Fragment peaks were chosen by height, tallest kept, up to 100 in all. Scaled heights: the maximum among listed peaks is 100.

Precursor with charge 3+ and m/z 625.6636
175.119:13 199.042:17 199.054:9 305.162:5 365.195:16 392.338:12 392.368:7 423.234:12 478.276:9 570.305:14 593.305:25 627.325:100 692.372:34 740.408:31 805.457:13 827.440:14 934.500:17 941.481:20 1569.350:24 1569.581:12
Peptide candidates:
  VQHIDVLENSLGFTFR [secure]
Modified residues: none; Chemical formula: C85H131N23O25; Theoretical neutral mass: 1873.9686 Da; Intensity explained: 80%; Backbone bonds with an ion: 12 of 15; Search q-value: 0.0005; Protein match: Alpha-2u globulin (Obp3, Q63213); Organism: Rattus norvegicus; Termini: one end was not made by the enzyme; Stretches of unproven order: V1-H3, T14-F15
Ions assigned: 175.119 is y(1); 305.162 is y(2)-NH3; 365.195 is b(3); 423.234 is y(3); 478.276 is b(4); 570.305 is y(4); 593.305 is b(5); 627.325 is y(5); 692.372 is b(6); 740.408 is y(6); 805.457 is b(7); 827.440 is y(7); 934.500 is b(8); 941.481 is y(8)

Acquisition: Derived from Rattus norvegicus. The sample: method: nanoLC-MS/MS, data-dependent acquisition, label-free. The peptides result from digestion with trypsin.